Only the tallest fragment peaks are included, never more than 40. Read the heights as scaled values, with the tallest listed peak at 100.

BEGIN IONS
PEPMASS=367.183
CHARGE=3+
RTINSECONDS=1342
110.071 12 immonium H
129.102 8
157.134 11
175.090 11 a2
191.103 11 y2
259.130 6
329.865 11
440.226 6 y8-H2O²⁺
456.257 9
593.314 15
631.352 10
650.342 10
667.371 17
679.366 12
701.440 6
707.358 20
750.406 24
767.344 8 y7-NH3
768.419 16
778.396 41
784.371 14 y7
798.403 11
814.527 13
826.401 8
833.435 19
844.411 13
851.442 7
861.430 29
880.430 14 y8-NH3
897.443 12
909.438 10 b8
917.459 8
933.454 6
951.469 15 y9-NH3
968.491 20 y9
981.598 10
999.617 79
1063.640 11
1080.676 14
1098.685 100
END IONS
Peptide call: MALDRHGQTA
P(correct): 90%
Elemental formula: C44H74N16O15S; Calculated monoisotopic mass: 1098.5240 Da; Bond coverage: 3 of 9; Taxon: Homo sapiens; Measured neutral mass: 1098.527 Da; Order not shown by the fragments: A2-L3, D4-Q8, T9-A10

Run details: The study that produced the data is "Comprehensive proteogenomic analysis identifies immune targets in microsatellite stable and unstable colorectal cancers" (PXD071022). The sample comes from Homo sapiens. Experimental condition: material: primary tumor tissue (colon); clinical group: colorectal adenocarcinoma; extract: HLA class I peptides (W6/32 immunoprecipitation). The spectra come from peptides that were not subjected to protease digestion. Mass spectrometer used: Orbitrap Ascend.